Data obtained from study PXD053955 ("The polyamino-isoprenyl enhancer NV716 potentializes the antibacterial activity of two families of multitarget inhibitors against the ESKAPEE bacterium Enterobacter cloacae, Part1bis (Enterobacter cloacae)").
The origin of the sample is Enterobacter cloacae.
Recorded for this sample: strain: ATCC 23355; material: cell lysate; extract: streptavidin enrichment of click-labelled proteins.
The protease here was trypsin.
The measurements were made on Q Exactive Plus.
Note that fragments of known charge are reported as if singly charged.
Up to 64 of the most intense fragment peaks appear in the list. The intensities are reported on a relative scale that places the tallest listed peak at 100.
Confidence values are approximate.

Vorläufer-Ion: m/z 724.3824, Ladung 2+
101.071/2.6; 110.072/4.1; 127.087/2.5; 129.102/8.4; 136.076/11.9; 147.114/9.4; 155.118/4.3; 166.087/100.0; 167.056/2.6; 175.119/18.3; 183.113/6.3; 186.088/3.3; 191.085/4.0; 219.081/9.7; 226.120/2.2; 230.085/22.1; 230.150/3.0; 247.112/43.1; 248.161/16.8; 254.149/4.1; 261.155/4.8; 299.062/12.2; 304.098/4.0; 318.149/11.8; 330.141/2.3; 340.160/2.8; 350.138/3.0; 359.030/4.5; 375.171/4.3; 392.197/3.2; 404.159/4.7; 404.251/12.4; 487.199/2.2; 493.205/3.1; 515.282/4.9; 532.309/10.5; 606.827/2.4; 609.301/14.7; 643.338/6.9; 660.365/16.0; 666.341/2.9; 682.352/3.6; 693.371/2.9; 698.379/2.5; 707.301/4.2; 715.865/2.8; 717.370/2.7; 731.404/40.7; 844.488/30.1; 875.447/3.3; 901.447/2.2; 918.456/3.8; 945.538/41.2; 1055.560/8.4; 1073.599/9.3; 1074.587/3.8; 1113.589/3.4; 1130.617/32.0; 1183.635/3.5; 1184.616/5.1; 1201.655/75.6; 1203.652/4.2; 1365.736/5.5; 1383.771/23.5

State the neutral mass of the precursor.
That works out to 1446.750 Da: (m/z − 1.00728) × 2.

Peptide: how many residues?
It has 14 residues.

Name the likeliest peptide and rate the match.
VM[+15.9949]AGQTLAQQGVTK 99%

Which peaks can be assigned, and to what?
| m/z | ion |
|---|---|
| 1201.655 | y_12 |
| 247.112 | b_2 |
| 945.538 | y_9 |
| 731.404 | y_7 |
| 1130.617 | y_11 |
| 844.488 | y_8 |
| 248.161 | y_2 |
| 660.365 | y_6 |
| 404.251 | y_4 |
| 318.149 | b_3 |
| 532.309 | y_5 |
| 219.081 | internal M[+15.9949]A |
| 147.114 | y_1 |
| 1073.599 | y_10 |
| 129.102 | y_1-18 |
| 643.338 | y_6-17 |
| 183.113 | b_2-64 |
| 1184.616 | y_12-17 |
| 515.282 | y_5-17 |
| 404.159 | internal M[+15.9949]AGQ |
| 375.171 | b_4 |
| 254.149 | b_3-64 |
| 191.085 | internal M[+15.9949]A-28 |
| 1183.635 | y_12-18 |
| 1113.589 | y_11-17 |
| 186.088 | internal GQ |
| 230.150 | y_2-18 |
| 666.341 | y_13-17(2+) |
| 715.865 | prec-17(2+) |
| 101.071 | imm(Q) |

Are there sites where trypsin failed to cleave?
None present.

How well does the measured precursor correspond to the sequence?
m/z (calc) = 724.3823; error = +0.1 ppm.

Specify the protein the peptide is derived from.
Carbamoyl phosphate synthase large chain (carB, A0AB37VDU7), residues 868 to 881; the same sequence is also encoded elsewhere (other genes: 1).

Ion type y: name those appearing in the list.
y1, y2, y4, y5, y6, y7, y8, y9, y10, y11 and y12.